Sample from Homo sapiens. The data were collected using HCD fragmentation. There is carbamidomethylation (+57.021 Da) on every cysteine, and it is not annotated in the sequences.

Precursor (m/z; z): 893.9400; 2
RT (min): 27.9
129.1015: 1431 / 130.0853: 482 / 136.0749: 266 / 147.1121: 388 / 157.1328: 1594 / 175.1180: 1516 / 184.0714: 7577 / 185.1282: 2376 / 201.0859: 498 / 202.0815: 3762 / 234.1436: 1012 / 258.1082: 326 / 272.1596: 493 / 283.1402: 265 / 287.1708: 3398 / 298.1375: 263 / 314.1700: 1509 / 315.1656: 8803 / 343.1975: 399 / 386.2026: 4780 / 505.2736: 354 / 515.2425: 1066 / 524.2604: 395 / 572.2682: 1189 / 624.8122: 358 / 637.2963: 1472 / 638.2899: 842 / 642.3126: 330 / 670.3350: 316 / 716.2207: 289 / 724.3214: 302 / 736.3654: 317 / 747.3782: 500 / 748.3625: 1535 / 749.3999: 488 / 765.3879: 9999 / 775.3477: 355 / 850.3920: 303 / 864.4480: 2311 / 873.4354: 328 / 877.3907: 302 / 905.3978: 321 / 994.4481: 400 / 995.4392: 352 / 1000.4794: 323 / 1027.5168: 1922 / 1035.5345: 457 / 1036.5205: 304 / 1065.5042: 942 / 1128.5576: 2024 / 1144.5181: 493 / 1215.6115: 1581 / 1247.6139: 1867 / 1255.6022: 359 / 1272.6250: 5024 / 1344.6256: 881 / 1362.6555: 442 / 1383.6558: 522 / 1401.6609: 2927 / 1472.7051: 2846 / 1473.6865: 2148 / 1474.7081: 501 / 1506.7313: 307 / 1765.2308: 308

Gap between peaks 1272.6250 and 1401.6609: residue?
The gap is 129.0359, which matches glutamate (E), residue mass 129.0426.

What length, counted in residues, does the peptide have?
16 residues long.

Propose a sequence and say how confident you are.
[Carbamyl]-SALAEGSTYVPYRDSK
Match confidence: 90%

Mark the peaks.
129.1015	y1-H2O
130.0853	y1-NH3
136.0749	Y immonium
147.1121	y1
157.1328	internal AL-CO
184.0714	b2-H2O
185.1282	internal AL
201.0859	internal AE
202.0815	b2
234.1436	y2
258.1082	internal AEG
287.1708	a3
314.1700	internal LAE
315.1656	b3
386.2026	b4
505.2736	y4
515.2425	b5
572.2682	b6
747.3782	y6-H2O
748.3625	y6-NH3
765.3879	y6
864.4480	y7
905.3978	b9-H2O
1027.5168	y8
1128.5576	y9
1215.6115	y10
1255.6022	y11-NH3
1272.6250	y11
1383.6558	y12-H2O
1401.6609	y12
1472.7051	y13

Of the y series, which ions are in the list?
y1, y2, y4, y6, y7, y8, y9, y10, y11, y12 and y13.

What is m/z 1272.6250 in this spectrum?
At m/z 1272.6250: y11, corresponding to the last 11 residues (GSTYVPYRDSK), charge 1+.

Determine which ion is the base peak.
m/z: 765.3879 | Ion: y6 | Description: the last 6 residues (PYRDSK), charge 1+

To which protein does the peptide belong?
Kinesin-1 heavy chain (KIF5B, P33176), residues 266 to 281.